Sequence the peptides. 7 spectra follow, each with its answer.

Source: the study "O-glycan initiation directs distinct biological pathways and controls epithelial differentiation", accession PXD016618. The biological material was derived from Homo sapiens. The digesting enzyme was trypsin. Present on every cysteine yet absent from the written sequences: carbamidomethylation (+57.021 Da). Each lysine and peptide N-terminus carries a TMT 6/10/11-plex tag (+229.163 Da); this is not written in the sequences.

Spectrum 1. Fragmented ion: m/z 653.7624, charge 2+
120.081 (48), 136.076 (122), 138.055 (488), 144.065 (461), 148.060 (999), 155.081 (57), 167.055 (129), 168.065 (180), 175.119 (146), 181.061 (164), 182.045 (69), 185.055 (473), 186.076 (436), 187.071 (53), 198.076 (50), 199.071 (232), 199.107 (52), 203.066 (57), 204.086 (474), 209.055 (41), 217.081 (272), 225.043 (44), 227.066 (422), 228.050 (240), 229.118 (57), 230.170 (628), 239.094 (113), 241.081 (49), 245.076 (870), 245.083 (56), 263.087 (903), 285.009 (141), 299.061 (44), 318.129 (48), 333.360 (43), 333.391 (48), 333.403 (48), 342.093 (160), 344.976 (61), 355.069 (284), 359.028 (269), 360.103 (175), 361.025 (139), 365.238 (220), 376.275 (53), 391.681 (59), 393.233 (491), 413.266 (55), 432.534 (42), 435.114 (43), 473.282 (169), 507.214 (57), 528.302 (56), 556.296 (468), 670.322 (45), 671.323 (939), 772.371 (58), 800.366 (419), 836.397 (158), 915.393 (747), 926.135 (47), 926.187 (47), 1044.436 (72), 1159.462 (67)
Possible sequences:
1) YYDEDEDE (99%)
Fragment matches: 136.076 -> imm(Y) | 148.060 -> y1 | 230.170 -> tag ion | 245.076 -> y2-H2O | 263.087 -> y2 | 342.093 -> internal-DED-H2O | 360.103 -> internal-DED | 365.238 -> a1 | 393.233 -> b1 | 528.302 -> a2 | 556.296 -> b2 | 671.323 -> b3 | 772.371 -> a4 | 800.366 -> b4 | 915.393 -> b5 | 1044.436 -> b6 | 1159.462 -> b7

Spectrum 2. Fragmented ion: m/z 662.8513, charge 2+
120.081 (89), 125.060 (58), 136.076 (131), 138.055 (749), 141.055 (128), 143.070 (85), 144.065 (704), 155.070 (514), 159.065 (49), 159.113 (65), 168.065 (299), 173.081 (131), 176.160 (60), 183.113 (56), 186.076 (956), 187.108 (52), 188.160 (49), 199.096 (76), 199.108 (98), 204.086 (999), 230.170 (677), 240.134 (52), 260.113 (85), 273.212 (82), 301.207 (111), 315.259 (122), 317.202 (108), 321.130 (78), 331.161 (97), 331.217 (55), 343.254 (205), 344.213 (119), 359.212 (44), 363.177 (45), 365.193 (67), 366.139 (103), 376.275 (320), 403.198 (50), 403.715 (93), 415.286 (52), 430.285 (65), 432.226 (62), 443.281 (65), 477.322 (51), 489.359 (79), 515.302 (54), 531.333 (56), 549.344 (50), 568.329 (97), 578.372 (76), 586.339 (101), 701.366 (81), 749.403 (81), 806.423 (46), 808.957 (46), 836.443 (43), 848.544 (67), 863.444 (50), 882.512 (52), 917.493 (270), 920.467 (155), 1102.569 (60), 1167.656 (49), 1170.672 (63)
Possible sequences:
1) APSTYGGGLSVS (85%)
2) other (15%)
Fragment matches: 136.076 -> imm(Y) | 187.108 -> y2-H2O | 230.170 -> tag ion | 273.212 -> a1 | 301.207 -> b1 | 568.329 -> b4-H2O | 586.339 -> b4 | 749.403 -> b5 | 806.423 -> b6 | 863.444 -> b7 | 920.467 -> b8 | 1102.569 -> b10-H2O

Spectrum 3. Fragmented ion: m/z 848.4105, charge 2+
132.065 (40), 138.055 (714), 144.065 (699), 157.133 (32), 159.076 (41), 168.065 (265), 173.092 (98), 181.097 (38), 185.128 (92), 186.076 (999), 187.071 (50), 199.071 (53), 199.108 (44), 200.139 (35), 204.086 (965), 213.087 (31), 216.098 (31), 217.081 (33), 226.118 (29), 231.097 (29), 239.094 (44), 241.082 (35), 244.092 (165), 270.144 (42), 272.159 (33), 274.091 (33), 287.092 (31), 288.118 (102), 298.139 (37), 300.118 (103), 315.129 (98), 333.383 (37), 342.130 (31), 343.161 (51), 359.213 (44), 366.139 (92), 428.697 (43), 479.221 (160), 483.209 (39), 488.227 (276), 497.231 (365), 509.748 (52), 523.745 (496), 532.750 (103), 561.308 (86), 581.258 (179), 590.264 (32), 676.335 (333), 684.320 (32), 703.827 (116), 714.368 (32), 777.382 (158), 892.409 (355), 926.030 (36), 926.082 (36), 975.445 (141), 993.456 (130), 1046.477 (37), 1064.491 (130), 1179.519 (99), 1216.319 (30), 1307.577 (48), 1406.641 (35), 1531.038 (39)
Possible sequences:
1) ETTDTDTADQVIAS (99%)
Fragment matches: 159.076 -> y2-H2O | 272.159 -> y3-H2O | 359.213 -> b1 | 561.308 -> b3 | 676.335 -> b4 | 777.382 -> b5 | 892.409 -> b6 | 975.445 -> b7-H2O | 993.456 -> b7 | 1046.477 -> b8-H2O | 1064.491 -> b8 | 1179.519 -> b9 | 1307.577 -> b10 | 1406.641 -> b11

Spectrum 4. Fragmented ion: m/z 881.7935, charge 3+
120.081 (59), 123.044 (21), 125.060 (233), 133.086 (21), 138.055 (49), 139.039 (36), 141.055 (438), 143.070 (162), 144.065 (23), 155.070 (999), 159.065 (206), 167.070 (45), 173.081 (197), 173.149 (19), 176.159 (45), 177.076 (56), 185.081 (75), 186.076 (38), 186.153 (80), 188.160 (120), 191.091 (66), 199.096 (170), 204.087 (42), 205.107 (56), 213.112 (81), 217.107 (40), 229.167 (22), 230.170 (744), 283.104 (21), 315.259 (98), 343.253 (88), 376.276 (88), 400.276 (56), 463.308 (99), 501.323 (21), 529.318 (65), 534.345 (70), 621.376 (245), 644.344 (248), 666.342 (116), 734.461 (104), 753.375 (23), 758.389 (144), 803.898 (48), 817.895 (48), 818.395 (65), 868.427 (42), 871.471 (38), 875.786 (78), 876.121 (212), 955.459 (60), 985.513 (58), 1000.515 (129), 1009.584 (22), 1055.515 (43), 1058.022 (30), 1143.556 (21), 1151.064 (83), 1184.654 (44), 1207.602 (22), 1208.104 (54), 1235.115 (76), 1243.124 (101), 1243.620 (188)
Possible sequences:
1) LGEDNINVVEGNEQFISASK + a sodium ion in place of a proton (+21.982 Da) (site open) (90%)
Fragment matches: 120.081 -> imm(F) | 230.170 -> tag ion | 315.259 -> a1 | 343.253 -> b1 | 376.276 -> y1 | 400.276 -> b2 | 463.308 -> y2 | 501.323 -> a3 | 529.318 -> b3 | 534.345 -> y3 | 621.376 -> y4 | 644.344 -> b4 | 666.342 -> y10++ | 734.461 -> y5 | 758.389 -> b5 | 871.471 -> b6 | 875.786 -> p-H2O+++ | 876.121 -> p-NH3+++ | 985.513 -> b7 | 1000.515 -> y16++ | 1009.584 -> y7 | 1058.022 -> y17++ | 1151.064 -> y19++

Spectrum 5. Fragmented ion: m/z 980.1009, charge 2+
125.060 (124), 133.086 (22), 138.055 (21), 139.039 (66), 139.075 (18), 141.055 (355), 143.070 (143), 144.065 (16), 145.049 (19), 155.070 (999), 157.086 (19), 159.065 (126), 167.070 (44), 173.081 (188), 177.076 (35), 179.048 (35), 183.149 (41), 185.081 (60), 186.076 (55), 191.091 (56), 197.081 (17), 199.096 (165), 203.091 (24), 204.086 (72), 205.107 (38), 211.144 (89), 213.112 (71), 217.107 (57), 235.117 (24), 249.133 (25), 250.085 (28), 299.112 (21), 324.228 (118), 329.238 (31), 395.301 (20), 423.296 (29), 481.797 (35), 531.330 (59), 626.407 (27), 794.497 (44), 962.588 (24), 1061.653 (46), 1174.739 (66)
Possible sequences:
1) VPVTPAPAVIPILVIAC (90%)
Fragment matches: 179.048 -> y1 | 250.085 -> y2 | 329.238 -> b1 | 626.407 -> b4 | 794.497 -> b6 | 962.588 -> b8 | 1061.653 -> b9 | 1174.739 -> b10

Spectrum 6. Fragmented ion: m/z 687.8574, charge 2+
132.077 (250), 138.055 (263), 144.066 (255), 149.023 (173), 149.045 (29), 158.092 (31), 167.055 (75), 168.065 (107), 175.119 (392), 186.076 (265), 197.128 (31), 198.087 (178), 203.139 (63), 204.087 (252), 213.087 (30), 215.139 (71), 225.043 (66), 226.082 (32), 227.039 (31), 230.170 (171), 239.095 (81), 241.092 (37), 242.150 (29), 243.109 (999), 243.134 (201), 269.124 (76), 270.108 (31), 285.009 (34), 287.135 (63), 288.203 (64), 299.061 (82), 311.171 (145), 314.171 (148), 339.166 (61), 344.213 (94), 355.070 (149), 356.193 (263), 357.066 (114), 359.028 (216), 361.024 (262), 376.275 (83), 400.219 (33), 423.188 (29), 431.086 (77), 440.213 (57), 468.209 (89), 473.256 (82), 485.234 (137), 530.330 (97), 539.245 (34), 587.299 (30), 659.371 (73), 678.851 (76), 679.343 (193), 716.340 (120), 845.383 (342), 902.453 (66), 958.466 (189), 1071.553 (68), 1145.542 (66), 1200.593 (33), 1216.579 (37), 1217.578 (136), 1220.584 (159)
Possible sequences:
1) NENEEILER (99%)
Fragment matches: 158.092 -> y1-NH3 | 175.119 -> y1 | 230.170 -> tag ion | 287.135 -> y2-NH3 | 344.213 -> b1 | 400.219 -> y3-NH3 | 473.256 -> b2 | 530.330 -> y4 | 587.299 -> b3 | 659.371 -> y5 | 678.851 -> p-H2O++ | 679.343 -> p-NH3++ | 716.340 -> b4 | 845.383 -> b5 | 902.453 -> y7 | 958.466 -> b6 | 1071.553 -> b7 | 1200.593 -> b8

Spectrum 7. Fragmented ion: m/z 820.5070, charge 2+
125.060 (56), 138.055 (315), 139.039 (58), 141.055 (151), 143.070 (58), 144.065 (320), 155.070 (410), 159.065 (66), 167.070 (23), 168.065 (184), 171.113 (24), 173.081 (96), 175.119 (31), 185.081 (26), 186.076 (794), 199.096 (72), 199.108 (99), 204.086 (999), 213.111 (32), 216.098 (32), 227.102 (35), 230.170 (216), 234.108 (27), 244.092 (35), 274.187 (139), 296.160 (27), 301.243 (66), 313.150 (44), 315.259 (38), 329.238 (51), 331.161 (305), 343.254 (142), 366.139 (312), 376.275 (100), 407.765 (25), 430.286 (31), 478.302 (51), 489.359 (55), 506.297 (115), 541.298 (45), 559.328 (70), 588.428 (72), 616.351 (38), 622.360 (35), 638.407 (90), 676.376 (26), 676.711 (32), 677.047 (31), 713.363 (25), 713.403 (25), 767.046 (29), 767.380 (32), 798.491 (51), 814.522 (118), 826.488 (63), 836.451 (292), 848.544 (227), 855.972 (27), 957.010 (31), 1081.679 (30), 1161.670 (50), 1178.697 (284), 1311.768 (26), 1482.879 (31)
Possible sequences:
1) VTEGPIPEVLK (90%)
Fragment matches: 230.170 -> tag ion | 301.243 -> a1 | 329.238 -> b1 | 376.275 -> y1 | 407.765 -> y5++ | 430.286 -> b2 | 489.359 -> y2 | 559.328 -> b3 | 588.428 -> y3 | 616.351 -> b4 | 713.403 -> b5 | 798.491 -> a6 | 814.522 -> y5 | 826.488 -> b6 | 1081.679 -> y8 | 1311.768 -> y10